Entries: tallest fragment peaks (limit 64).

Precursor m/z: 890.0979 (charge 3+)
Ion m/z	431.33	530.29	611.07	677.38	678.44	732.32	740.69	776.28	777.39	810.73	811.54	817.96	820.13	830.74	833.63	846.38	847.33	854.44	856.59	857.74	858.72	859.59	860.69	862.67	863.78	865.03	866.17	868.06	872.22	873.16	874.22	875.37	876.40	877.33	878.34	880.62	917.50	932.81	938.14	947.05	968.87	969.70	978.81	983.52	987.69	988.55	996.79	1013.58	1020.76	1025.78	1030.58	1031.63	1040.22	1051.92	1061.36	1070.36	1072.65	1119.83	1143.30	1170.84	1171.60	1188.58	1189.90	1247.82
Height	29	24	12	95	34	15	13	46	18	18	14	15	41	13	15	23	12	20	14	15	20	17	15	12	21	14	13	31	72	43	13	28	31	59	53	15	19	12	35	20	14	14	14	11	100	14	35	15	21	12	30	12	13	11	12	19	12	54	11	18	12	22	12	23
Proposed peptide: GLDVGTM(+15.99)NILSASQDGSETVFVQQR, fairly high
Calculated mass: 2667.2810 Da | Precursor error: -3.4 ppm | Matched intensity: 48% | Bond coverage: 9 of 24 | Taxon: Haloferax volcanii
Marked peaks:
ion	m/z
y3	431.33
y4	530.29
y5	677.38
y5+i	678.44
y13^2	740.69
y6 or y14^2	776.28
y15^2	820.13
y16^2	876.40
y7	877.33
b9	917.50
b19-H2O^2	938.14
b19^2	947.05
b20-H2O^2	987.69
b20^2	996.79
b10	1030.58
b10+i	1031.63
b21^2	1070.36
b22^2	1119.83
b12	1188.58
b24^2	1247.82

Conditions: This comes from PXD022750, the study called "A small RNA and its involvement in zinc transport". Sample from Haloferax volcanii. The proteins were cleaved with trypsin. The fragmentation method was CID, and the measurements were made on LTQ Orbitrap Velos. Fragment tolerance: 0.5 m/z.